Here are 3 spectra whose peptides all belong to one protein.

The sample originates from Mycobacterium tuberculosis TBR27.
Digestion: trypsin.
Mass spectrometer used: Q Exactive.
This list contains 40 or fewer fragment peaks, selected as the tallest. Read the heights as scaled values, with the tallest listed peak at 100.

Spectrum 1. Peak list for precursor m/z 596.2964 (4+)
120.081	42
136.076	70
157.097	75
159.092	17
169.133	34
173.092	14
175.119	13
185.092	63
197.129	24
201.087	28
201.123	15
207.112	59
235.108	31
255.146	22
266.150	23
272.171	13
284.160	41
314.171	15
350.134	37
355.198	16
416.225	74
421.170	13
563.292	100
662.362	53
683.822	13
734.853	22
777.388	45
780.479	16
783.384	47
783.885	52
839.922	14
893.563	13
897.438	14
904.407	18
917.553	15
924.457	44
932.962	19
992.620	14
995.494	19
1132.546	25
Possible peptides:
1. SPVAYADLPHAQHAFDVFGSPR: 0.99
Ions assigned: y1+ 175.12, y2+ 272.17, y4+ 416.23, y5+ 563.29, y6+ 662.36, y7+ 777.39, y8+ 924.46, y9+ 995.49, y10+ 1132.55, y13++ 734.85, y14++ 783.38, y15++ 839.92, y16++ 897.44, y17++ 932.96, b2+ 185.09, b3+ 284.16, b4+ 355.20, y2-NH3+ 255.15, b3-H2O+ 266.15, a2+ 157.10, int PV-CO 169.13, int PV 197.13, int AY-CO 207.11, int AY 235.11, int YAD 350.13, int AYAD 421.17, imm F 120.08, imm Y 136.08, y14++ isotope 783.89

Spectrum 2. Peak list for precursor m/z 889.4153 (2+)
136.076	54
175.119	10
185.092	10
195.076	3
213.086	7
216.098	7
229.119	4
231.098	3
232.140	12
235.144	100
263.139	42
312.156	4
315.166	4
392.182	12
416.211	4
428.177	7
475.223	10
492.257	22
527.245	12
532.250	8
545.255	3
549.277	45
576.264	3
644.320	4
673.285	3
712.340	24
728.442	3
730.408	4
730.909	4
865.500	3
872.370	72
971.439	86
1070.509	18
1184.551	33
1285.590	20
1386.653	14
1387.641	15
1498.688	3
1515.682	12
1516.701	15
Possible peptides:
1. YVETTNVVC[Carbamidomethyl]YGPYGR: 0.99
Ions assigned: y1+ 175.12, y2+ 232.14, y4+ 492.26, y5+ 549.28, y6+ 712.34, y7+ 872.37, y8+ 971.44, y9+ 1070.51, y10+ 1184.55, y11+ 1285.59, y12+ 1386.65, y13+ 1515.68, b2+ 263.14, b3+ 392.18, y5-NH3+ 532.25, y7-NH3++ 428.18, y9-NH3++ 527.25, b4-H2O+ 475.22, b5-H2O+ 576.26, a2+ 235.14, int ET-H2O 213.09, int TN 216.10, int VE 229.12, int ET 231.10, int TNV 315.17, int TTNV 416.21, imm Y 136.08, y12+ isotope 1387.64, y13+ isotope 1516.70

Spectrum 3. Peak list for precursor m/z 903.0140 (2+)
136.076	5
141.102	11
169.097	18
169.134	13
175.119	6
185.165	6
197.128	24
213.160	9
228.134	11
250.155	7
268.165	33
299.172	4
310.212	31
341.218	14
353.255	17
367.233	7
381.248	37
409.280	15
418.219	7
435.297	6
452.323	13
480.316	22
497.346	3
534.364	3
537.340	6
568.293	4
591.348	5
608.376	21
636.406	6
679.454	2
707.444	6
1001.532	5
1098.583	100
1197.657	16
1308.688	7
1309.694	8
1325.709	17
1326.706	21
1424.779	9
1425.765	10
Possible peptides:
1. APVLVQVPGGAWVLGWR: 0.99
Ions assigned: y1+ 175.12, y3+ 418.22, y9+ 1001.53, y10+ 1098.58, y11+ 1197.66, y12+ 1325.71, y13+ 1424.78, b2+ 169.10, b3+ 268.17, b4+ 381.25, b5+ 480.32, b6+ 608.38, b7+ 707.44, y12-NH3+ 1308.69, b3-H2O+ 250.16, b6-NH3+ 591.35, a2+ 141.10, a4+ 353.26, a5+ 452.32, a7+ 679.45, int PV-CO 169.13, int VL-CO 185.17, int PV 197.13, int VL 213.16, int VQ 228.13, int PVL 310.21, int LVQ 341.22, int PVLV 409.28, int PVLVQ 537.34, int PGGAWV 568.29, int PVLVQV 636.41, y12-NH3+ isotope 1309.69, y12+ isotope 1326.71, y13+ isotope 1425.77

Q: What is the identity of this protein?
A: Esterase (lipO, A0A655I1V3).

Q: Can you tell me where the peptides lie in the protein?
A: YVETTNVVCYGPYGR (146-160), APVLVQVPGGAWVLGWR (178-194), SPVAYADLPHAQHAFDVFGSPR (376-397).

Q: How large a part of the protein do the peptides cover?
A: They cover 13% of the protein, 54 of its 420 residues.